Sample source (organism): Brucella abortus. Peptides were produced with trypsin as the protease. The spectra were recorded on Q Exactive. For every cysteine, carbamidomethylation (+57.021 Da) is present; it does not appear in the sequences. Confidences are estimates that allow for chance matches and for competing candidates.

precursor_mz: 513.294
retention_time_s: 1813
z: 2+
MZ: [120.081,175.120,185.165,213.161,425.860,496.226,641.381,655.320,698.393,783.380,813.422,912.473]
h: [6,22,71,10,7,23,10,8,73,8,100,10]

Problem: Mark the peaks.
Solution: y1 at 175.12; y5 at 641.38; y6 at 698.39; y7 at 813.42; b2 at 213.16; a2 at 185.17

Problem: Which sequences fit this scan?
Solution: LVDGPQQLR (0.99)

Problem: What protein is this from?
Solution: Chromosome partition protein Smc (smc, Q57EM4), residues 569 to 577.

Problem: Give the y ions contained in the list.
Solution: y1, y5, y6 and y7.